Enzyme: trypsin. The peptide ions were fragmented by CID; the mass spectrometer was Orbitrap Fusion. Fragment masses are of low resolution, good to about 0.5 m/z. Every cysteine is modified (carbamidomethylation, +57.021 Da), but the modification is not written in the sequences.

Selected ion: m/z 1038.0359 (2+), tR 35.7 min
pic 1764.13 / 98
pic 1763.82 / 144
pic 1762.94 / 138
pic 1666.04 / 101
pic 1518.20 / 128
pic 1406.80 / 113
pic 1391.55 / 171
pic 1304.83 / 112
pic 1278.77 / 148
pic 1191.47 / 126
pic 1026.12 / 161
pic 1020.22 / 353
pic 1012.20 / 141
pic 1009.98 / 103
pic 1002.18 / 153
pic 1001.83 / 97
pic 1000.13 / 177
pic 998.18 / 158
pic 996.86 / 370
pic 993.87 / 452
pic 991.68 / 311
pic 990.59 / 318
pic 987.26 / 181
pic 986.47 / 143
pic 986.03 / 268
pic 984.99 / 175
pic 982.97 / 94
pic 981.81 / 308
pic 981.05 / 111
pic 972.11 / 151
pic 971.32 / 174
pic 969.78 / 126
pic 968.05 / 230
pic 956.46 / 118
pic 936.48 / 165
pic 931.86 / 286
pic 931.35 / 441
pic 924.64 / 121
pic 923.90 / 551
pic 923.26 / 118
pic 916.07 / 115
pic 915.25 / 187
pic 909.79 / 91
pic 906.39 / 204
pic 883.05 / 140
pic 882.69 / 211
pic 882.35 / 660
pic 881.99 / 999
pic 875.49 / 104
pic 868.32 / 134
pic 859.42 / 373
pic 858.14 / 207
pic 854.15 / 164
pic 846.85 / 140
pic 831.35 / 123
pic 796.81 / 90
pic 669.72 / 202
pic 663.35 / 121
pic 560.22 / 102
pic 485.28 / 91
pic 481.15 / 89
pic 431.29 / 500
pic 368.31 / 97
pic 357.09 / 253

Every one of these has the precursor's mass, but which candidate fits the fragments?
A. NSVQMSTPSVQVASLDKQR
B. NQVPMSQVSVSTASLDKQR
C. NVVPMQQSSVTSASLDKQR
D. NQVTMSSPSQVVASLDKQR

Answer: C

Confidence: 0.99
Fragment ions:
ion	m/z
y3+	431.29
y16++	881.99
y17++	931.35
b9+	971.32
y18++	981.05
y11+	1191.47
y12+	1278.77
y13+	1406.80
y15+	1666.04
y16+	1762.94
y16+ M+1	1763.82